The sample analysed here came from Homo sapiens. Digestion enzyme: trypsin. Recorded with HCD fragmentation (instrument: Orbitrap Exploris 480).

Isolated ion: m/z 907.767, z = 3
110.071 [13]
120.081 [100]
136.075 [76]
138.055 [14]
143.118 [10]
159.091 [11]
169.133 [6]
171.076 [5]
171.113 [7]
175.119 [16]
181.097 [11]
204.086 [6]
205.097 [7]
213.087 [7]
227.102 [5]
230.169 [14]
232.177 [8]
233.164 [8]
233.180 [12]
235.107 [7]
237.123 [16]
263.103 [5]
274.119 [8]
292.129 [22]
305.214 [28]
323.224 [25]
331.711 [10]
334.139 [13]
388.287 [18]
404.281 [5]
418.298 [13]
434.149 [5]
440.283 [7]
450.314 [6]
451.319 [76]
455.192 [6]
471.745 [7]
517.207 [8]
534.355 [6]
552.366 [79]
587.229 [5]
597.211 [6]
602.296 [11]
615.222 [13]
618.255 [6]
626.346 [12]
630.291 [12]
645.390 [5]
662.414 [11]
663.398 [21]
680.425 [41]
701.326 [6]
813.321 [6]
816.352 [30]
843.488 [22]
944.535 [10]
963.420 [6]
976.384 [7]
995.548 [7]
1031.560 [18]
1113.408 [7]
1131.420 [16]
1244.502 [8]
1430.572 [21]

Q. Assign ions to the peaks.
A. y1 +K(tmtpro) 451.319, y2 +T 552.366, y3 +Q 680.425, y4 +Y 843.488, y5 +T 944.535, y6 +S 1031.560, b2 +FG 205.097, b3 +S 292.129, b4 +Y 455.192, b5 +C(cam) 615.222, b7 +PT 813.321, b10 +TC(cam)G 1131.420, b11 +I 1244.502, b13 +AD 1430.572, y2-H2O 534.355, y3-H2O 662.414, y3-NH3 663.398, y3-H2O^2+ 331.711, b3-H2O 274.119, b5-H2O 597.211, b10-H2O 1113.408, a5 587.229, internal GI-CO 143.118, internal GI 171.113, internal DF-CO 235.107, internal DF 263.103, internal ADF 334.139, internal PTTC(cam)G 517.207, internal PTTC(cam)GI 630.291, immonium F 120.081, immonium Y 136.075, cleaved tag 305.214

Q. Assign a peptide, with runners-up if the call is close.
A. FGSYC(cam)PTTC(cam)GIADFLSTYQTK(tmtpro)
P(correct): 99%

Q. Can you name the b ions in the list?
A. b2, b3, b4, b5, b7, b10, b11 and b13.

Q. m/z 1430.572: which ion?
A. For m/z 1430.572, the assignment is b13: the first 13 residues (FGSYCPTTCGIAD), charge 1+.